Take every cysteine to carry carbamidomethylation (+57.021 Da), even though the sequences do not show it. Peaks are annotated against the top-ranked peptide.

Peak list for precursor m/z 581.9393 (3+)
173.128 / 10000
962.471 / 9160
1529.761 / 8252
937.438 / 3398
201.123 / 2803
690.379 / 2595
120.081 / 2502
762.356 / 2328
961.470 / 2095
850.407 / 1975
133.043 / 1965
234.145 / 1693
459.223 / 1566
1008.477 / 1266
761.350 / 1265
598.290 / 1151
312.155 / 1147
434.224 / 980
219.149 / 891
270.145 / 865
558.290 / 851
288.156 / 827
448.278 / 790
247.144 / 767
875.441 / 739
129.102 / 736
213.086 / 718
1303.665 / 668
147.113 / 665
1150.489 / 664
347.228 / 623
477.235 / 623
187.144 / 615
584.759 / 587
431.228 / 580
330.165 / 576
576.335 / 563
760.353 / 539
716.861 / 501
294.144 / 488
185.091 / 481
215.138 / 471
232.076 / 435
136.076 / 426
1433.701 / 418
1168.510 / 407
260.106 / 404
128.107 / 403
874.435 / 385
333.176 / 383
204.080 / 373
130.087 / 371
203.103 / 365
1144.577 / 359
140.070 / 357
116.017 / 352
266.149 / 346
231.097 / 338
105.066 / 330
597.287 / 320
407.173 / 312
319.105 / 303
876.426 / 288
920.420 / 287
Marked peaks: 147.113: y1 +K; 234.145: y2 +S; 347.228: y3 +L; 448.278: y4 +T; 576.335: y5 +Q; 690.379: y6 +N; 850.407: y7 +C; 937.438: y8 +S; 1008.477: y9 +A; 1168.510: y10 +C; 584.759: y10²⁺; 231.097: b2 +ET; 330.165: b3 +V; 477.235: b4 +F; 129.102: y1-H2O; 130.087: y1-NH3; 920.420: y8-NH3; 1150.489: y10-H2O; 213.086: b2-H2O; 312.155: b3-H2O; 459.223: b4-H2O; 558.290: b5-H2O; 203.103: a2; 319.105: int CAS; 407.173: int FVC; 120.081: imm. F; 133.043: imm. C(cam)
Candidate peptides:
1. ETVFVCASCNQTLSK - near certain
Modifications: only the fixed ones
Formula: C72H118N20O26S2
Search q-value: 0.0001
From protein: Protrudin (ZFYVE27, Q5T4F4)
Residues the ladder does not order: E1-T2

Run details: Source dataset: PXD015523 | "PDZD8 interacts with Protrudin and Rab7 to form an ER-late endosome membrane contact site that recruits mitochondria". The sample originates from Homo sapiens. Digested with trypsin. Run on Q Exactive Plus. Fragments with a clear isotope pattern were recalculated as singly charged ions.